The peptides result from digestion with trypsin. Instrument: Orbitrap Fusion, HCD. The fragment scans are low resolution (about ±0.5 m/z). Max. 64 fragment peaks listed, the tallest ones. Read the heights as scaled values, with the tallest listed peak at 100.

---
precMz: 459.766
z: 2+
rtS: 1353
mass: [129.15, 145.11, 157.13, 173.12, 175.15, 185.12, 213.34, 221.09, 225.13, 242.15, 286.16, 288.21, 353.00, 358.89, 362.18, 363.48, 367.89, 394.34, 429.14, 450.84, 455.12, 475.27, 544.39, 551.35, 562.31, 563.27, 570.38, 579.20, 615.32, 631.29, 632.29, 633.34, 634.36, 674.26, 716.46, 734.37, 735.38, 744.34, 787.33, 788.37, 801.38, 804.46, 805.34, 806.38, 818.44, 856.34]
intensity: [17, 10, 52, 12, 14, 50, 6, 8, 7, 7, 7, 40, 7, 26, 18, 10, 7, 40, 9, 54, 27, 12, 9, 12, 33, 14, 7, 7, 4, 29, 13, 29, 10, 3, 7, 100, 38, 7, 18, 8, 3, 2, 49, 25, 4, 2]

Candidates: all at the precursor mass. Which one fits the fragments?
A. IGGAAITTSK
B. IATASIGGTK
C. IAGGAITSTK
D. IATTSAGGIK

Best fit: B

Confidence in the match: 0.99
Peak annotations: 362.18 y4, 475.27 y5, 562.31 y6, 633.34 y7, 734.37 y8, 367.89 y8^2, 805.34 y9, 185.12 b2, 286.16 b3, 129.15 y1-18, 615.32 y7-18, 716.46 y8-18, 358.89 y8-18^2, 787.33 y9-18, 394.34 y9-18^2, 157.13 a2, 744.34 a9, 450.84 precursor-18^2, 563.27 y6+i, 634.36 y7+i, 735.38 y8+i, 806.38 y9+i